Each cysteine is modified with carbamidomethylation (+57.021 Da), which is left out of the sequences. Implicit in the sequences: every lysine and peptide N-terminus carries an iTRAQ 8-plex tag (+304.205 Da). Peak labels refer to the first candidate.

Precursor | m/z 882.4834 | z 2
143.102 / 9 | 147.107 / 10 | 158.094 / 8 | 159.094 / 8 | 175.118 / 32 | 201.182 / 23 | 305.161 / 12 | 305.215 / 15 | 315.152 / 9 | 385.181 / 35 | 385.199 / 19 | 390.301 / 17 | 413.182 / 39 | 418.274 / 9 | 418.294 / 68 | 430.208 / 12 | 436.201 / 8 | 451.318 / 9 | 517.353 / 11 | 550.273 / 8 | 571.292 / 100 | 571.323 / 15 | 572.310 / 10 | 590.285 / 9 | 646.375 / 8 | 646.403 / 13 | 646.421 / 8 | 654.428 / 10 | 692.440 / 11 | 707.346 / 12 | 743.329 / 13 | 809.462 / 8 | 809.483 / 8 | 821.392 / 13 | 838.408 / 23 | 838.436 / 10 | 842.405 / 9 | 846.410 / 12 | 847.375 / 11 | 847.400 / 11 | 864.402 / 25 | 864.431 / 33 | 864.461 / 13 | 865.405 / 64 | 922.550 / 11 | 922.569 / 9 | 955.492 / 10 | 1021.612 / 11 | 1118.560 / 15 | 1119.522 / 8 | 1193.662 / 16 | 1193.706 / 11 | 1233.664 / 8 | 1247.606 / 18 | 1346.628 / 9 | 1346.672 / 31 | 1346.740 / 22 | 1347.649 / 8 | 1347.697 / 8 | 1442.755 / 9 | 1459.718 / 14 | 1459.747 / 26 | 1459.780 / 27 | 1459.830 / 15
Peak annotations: y1-NH3+ (158.094) | y1+ (175.118) | a1+ (390.301) | b1+ (418.294) | b2+ (517.353) | y5+ (571.292) | b3+ (646.403) | y7+ (743.329) | b4+ (809.462) | y8+ (842.405) | b5+ (922.550) | y9+ (955.492) | b6+ (1021.612) | y10+ (1118.560) | b8+ (1193.662) | y11+ (1247.606) | y12+ (1346.672)
Call: IVEYLVGDGPQNR - 99%
Mods: only the fixed ones
Theoretical neutral mass: 1762.9521 Da
Error: +0.1 ppm
Cleavages seen: 8 of 12
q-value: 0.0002
From protein: Endoplasmic reticulum junction formation protein lunapark (LNPK, A0ABI7Z4Z3)
Protein's organism: Felis catus
Precursor neutral mass: 1762.952 Da

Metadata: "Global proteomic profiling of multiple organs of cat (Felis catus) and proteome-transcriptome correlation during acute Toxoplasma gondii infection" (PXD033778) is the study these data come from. Material from Felis catus was analysed. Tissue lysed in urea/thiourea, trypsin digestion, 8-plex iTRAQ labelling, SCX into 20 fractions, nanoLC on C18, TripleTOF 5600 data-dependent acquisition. Conditions of this sample: time: 7 days post-infection. Protein cleavage by trypsin. Which instrument? TripleTOF 5600.